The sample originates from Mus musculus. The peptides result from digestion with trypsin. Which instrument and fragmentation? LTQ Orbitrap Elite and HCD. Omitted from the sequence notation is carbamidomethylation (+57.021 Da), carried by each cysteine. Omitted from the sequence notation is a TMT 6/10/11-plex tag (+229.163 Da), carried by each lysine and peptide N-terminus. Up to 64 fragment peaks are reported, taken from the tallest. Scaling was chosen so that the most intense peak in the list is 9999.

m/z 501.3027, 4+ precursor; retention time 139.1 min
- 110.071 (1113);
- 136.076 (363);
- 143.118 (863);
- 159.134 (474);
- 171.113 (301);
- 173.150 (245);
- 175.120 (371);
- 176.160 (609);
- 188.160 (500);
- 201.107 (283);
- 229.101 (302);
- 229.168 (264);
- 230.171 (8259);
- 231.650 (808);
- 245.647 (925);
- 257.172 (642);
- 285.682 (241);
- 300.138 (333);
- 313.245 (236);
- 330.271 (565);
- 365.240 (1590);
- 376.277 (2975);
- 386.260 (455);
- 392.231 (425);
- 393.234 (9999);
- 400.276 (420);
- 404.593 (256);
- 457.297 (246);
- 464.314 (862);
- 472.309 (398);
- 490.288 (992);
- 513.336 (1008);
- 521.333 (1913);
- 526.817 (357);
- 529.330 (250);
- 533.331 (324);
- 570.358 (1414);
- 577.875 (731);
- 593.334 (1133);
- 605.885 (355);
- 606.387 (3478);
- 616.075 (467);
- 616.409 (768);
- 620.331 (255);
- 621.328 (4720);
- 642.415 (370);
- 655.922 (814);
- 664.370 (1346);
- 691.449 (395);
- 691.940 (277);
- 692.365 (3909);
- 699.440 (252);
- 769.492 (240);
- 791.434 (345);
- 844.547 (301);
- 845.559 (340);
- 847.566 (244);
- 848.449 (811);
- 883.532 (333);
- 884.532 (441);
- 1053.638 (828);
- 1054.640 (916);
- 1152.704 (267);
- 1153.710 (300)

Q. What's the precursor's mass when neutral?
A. 2001.182 Da, from (m/z − 1.00728) × 4.

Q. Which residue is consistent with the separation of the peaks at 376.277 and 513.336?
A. The two peaks differ by 137.059; this matches histidine (H), residue mass 137.059.

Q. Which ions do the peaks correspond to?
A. 376.28: y(1), 513.34: y(2), 257.17: y(2)++, 570.36: y(3), 285.68: y(3)++, 464.31: y(4)++, 521.33: y(5)++, 577.88: y(6)++, 606.39: y(7)++, 404.59: y(7)+++, 655.92: y(8)++, 393.23: b(1), 490.29: b(2), 621.33: b(3), 692.37: b(4), 791.43: b(5), 848.45: b(6), 365.24: a(1), 593.33: a(3), 664.37: a(4), 143.12: internal AV-CO, 171.11: internal AV, 201.11: internal PM-CO, 229.10: internal PM, 300.14: internal PMA, 472.31: internal NK, 529.33: internal NKG, 642.42: internal GLNK, 110.07: imm H, 136.08: imm Y, 230.17: tag ion

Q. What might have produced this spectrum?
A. YPMAVGLNKGHK
ID confidence: confident

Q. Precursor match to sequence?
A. The calculated m/z equals 501.3023; accordingly, the error equals +0.7 ppm.

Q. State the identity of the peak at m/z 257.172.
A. The ion observed at m/z 257.172 is y(2)++. It represents the last 2 residues (HK), charge 2+.

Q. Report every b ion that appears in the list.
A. b1, b2, b3, b4, b5 and b6.

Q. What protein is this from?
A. Large ribosomal subunit protein eL36 (Rpl36, P47964), residues 5 to 16.